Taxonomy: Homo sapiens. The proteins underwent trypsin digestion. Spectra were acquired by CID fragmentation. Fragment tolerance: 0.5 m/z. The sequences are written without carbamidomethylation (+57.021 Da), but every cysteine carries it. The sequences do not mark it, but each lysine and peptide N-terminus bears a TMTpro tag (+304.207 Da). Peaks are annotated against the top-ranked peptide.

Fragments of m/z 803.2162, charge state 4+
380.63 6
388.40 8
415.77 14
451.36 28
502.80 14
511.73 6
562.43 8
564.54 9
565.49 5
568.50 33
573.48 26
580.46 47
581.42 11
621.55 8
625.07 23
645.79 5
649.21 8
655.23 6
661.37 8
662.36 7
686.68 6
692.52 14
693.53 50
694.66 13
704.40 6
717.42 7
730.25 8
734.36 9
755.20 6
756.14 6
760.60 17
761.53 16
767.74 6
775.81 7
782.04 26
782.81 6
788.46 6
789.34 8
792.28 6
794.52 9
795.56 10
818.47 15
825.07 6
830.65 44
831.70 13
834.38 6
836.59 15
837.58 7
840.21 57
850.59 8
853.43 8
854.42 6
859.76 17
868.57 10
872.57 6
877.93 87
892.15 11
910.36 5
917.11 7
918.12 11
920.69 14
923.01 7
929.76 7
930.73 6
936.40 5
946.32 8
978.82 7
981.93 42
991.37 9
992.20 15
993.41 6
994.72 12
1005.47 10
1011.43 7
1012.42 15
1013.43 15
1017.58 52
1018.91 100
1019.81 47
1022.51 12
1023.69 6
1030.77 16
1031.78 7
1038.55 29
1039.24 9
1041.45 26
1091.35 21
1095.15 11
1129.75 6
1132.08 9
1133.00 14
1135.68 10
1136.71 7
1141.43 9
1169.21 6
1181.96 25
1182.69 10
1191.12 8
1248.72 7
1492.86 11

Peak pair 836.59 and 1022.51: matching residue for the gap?
Taking the difference yields 185.92, in agreement with tryptophan (W), residue mass 186.08.

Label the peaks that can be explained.
y1 at 451.36, y2 at 580.46, y3 at 693.53, y4 at 830.65, y5 at 929.76, y6 at 1030.77, y7 at 1129.75, y10(2+) at 859.76, y10(3+) at 573.48, y11(2+) at 917.11, y12(2+) at 981.93, y13(2+) at 1038.55, y13(3+) at 692.52, y14(2+) at 1095.15, b5 at 836.59, b6 at 1022.51, b7 at 1135.68, b7(2+) at 568.50, b8 at 1248.72, b10 at 1492.86, b13(2+) at 1041.45, b15(2+) at 1141.43, b17(3+) at 840.21, b18(3+) at 877.93, y2-H2O at 562.43, b5-H2O at 818.47, b16-H2O(2+) at 1181.96, y17(3+) or y10-H2O(2+) at 850.59, y2+i at 581.42, y3+i at 694.66, y4+i at 831.70, b5+i at 837.58, y5+i at 930.73, b6+i at 1023.69, y6+i at 1031.78, b7+i at 1136.71

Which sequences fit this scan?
{"VEESSWLIEDGKVVTVHLEK": "high, 99%"}

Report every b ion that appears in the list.
b5, b6, b7, b8, b10, b13, b15, b17 and b18.